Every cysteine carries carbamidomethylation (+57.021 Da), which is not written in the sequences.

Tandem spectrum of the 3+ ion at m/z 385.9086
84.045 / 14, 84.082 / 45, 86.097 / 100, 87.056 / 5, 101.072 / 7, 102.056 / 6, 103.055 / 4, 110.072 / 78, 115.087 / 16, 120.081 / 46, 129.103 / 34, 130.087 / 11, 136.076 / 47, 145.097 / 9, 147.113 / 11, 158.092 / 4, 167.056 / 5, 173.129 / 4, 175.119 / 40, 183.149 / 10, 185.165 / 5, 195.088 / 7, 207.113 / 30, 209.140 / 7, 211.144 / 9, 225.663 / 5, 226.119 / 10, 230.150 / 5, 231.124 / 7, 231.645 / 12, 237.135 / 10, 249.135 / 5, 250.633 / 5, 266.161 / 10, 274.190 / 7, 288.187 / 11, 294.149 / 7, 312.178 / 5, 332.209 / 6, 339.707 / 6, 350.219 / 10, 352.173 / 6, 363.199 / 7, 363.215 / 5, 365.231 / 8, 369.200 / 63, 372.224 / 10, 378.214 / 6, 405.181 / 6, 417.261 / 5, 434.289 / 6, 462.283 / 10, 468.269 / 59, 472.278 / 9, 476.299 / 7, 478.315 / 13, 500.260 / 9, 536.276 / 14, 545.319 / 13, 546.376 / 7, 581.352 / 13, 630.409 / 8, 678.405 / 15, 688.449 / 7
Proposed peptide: KHVIPLVGHR - 99%
Formula: C53H90N18O11 | Theoretical neutral mass: 1154.7036 Da | Matched intensity: 55% | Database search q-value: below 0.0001 | Species: Dicentrarchus labrax | Neutral mass: 1154.704 Da | Stretches of unproven order: K1-H2
Ion assignments:
  84.082 immonium K-NH3
  86.097 immonium L/I
  110.072 immonium H
  158.092 y1-NH3
  175.119 y1
  183.149 int. IP-CO
  195.088 int. GH
  209.140 int. HV-CO
  211.144 int. IP
  237.135 int. HV
  249.135 b2-NH3
  266.161 b2
  288.187 b5 2+
  312.178 y2
  339.707 y6 2+
  350.219 int. HVI
  352.173 y3-NH3
  365.231 b3
  369.200 y3
  468.269 y4
  478.315 b4
  581.352 y5
  678.405 y6
  688.449 b6

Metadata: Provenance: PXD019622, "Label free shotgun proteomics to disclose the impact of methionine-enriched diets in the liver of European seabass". Sample species: Dicentrarchus labrax. Enzyme: trypsin. Instrument for these spectra: Q Exactive.